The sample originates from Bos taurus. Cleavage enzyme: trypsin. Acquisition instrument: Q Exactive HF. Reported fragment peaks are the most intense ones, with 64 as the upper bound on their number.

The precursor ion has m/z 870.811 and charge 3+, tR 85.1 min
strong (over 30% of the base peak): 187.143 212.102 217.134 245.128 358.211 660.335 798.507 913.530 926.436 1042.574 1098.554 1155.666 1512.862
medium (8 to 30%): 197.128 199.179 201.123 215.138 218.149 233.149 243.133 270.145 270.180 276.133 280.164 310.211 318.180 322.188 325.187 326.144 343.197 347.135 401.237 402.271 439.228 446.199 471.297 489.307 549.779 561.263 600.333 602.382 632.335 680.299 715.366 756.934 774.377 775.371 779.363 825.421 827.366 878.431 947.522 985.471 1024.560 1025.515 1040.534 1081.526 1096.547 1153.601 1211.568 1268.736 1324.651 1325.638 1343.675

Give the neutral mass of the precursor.
2609.411 Da, i.e. (m/z − 1.00728) × 3.

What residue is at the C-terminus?
The residue is lysine (K).

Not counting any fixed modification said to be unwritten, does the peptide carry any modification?
Yes, list dioxidation on W4.

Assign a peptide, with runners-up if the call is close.
* TLQW[Dioxidation]VNPNLPFLLEDPVLSAIAK (prob. 90%)

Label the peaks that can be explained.
218.149 = y(2); 402.271 = y(4); 489.307 = y(5); 602.382 = y(6); 798.507 = y(8); 913.530 = y(9); 1042.574 = y(10); 1155.666 = y(11); 1268.736 = y(12); 1512.862 = y(14); 756.934 = y(14)^2; 215.138 = b(2); 343.197 = b(3); 561.263 = b(4); 660.335 = b(5); 774.377 = b(6); 985.471 = b(8); 1098.554 = b(9); 201.123 = y(2)-NH3; 471.297 = y(5)-H2O; 1024.560 = y(10)-H2O; 197.128 = b(2)-H2O; 325.187 = b(3)-H2O; 1081.526 = b(9)-NH3; 1324.651 = b(11)-H2O; 1325.638 = b(11)-NH3; 187.143 = a(2); 632.335 = a(5); 212.102 = internal NP; 217.134 = internal PF-CO; 243.133 = internal LE; 245.128 = internal PF; 310.211 = internal PVL; 326.144 = internal NPN; 347.135 = internal QW[Dioxidation]; 358.211 = internal LPF; 439.228 = internal NPNL; 446.199 = internal QW[Dioxidation]V; 600.333 = internal PFLLE; 715.366 = internal PFLLED